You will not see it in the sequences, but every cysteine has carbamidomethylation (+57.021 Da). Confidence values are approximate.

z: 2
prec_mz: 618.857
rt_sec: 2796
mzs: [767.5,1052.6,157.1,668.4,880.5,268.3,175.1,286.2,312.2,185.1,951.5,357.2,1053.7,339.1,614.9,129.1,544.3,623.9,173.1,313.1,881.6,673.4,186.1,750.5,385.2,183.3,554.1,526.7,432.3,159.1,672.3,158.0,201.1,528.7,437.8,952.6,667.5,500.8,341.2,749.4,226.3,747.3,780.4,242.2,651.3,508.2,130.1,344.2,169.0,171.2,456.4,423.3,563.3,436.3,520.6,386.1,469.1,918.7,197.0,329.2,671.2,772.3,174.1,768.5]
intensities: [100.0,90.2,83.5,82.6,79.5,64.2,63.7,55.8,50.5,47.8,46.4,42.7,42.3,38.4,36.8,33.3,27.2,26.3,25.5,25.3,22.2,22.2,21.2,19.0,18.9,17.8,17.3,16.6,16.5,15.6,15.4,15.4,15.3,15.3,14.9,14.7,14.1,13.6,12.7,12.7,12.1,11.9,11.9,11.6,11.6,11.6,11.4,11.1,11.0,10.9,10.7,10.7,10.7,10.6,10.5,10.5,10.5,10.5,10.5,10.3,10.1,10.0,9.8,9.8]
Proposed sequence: AITALVNLEHR
ID confidence: very high
Alternative assignments: none
Mods: none; Calculated monoisotopic mass: 1235.6986 Da; Cleavages seen: 7 of 10; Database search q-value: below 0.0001
Interpreted peaks:
m/z 767.5: y6
m/z 1052.6: y9
m/z 157.1: a2 or y1-18
m/z 668.4: y5
m/z 880.5: y7
m/z 268.3: b3-18
m/z 175.1: y1
m/z 286.2: b3
m/z 312.2: y2
m/z 185.1: b2
m/z 951.5: y8
m/z 357.2: b4
m/z 1053.7: y9 isotope
m/z 339.1: b4-18
m/z 881.6: y7 isotope
m/z 952.6: y8 isotope
m/z 749.4: y6-18
m/z 651.3: y5-17
m/z 423.3: y3-18
m/z 329.2: a4
m/z 768.5: y6 isotope

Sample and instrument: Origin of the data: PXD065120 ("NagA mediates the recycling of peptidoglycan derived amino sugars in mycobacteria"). The sample under study is from Mycolicibacterium smegmatis. Sample conditions: material: whole cells; medium: Middlebrook 7H9; time: mid-exponential phase (OD600 0.8); genotype: nagA deletion mutant. Cleavage enzyme: trypsin. The measurements were made on Orbitrap Fusion. Fragment m/z values are accurate only to about 0.5.